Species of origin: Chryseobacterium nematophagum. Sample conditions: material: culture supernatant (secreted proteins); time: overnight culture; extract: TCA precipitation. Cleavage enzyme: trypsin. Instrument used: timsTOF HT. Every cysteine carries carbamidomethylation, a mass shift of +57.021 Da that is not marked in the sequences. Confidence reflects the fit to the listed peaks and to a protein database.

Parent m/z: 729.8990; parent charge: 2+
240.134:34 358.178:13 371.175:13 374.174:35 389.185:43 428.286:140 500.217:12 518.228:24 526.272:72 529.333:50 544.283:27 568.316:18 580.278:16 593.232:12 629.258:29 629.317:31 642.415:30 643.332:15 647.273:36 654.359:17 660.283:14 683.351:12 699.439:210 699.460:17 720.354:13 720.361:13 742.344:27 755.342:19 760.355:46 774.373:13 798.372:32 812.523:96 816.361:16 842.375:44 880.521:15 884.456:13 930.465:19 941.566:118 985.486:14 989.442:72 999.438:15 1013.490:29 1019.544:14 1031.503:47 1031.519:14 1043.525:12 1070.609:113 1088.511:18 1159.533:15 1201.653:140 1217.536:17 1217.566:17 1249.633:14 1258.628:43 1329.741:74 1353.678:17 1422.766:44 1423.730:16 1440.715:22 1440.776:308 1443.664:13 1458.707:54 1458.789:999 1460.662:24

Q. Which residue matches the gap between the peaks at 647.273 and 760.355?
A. Here the gap is 113.082, a match for leucine or isoleucine (L/I) with its residue mass of 113.084.

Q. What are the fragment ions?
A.
m/z 428.29: y4
m/z 529.33: y5
m/z 642.42: y6
m/z 699.44: y7
m/z 812.52: y8
m/z 941.57: y9
m/z 1070.61: y10
m/z 1201.65: y11
m/z 1329.74: y12
m/z 389.19: b3
m/z 518.23: b4
m/z 647.27: b5
m/z 760.36: b6
m/z 930.47: b8
m/z 1031.50: b9
m/z 240.13: b2-H2O
m/z 371.18: b3-H2O
m/z 500.22: b4-H2O
m/z 629.26: b5-H2O
m/z 742.34: b6-H2O
m/z 1013.49: b9-H2O
m/z 1458.79: p

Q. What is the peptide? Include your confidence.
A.
#1 EKMEELGLTPLAK - 0.99

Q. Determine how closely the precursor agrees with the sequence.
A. The theoretical m/z is 729.8973, which gives an error of +2.4 ppm.

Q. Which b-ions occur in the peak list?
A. b3, b4, b5, b6, b8 and b9.

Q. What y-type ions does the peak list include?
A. y4, y5, y6, y7, y8, y9, y10, y11 and y12.

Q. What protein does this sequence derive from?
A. acetyl-CoA C-acetyltransferase (D1632_11825, A0A3M7L8M0), residues 262 to 274 (shared; other genes: 1).